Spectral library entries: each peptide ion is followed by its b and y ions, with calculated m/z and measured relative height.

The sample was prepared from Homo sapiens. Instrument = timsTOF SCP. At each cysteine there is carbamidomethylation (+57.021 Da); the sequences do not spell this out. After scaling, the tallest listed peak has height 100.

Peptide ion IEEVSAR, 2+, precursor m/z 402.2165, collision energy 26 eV
246.156 ... 74 y2, 372.177 ... 78 b3,
432.257 ... 52 y4, 561.299 ... 100 y5,
690.342 ... 68 y6

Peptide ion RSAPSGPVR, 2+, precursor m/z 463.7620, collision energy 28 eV
244.140 ... 19 b2, 274.187 ... 22 y2,
315.178 ... 31 b3, 371.240 ... 14 y3,
412.230 ... 35 b4, 428.262 ... 21 y4,
499.262 ... 99 b5, 515.294 ... 37 y5,
556.284 ... 100 b6, 612.346 ... 82 y6,
653.337 ... 17 b7, 683.383 ... 33 y7,
752.405 ... 83 b8, 770.416 ... 65 y8

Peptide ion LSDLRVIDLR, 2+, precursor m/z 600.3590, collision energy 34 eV
288.203 ... 72 y2, 316.150 ... 69 b3,
516.314 ... 39 y4, 585.336 ... 62 b5,
615.382 ... 24 y5, 684.404 ... 46 b6,
797.488 ... 52 b7, 912.515 ... 100 b8

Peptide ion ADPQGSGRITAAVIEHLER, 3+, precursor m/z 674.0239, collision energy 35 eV
284.124 ... 43 b3, 342.177 ... 49 y5(2+),
412.183 ... 14 b4, 417.246 ... 55 y3,
483.772 ... 100 y8(2+), 492.249 ... 36 b10(2+),
527.767 ... 17 b11(2+), 554.305 ... 52 y4,
613.258 ... 85 b7, 683.347 ... 75 y5,
776.434 ... 49 y14(2+), 796.431 ... 35 y6,
804.944 ... 70 y15(2+), 868.974 ... 45 y16(2+),
895.500 ... 37 y7, 917.500 ... 55 y17(2+),
1037.574 ... 15 y9, 1125.565 ... 14 b12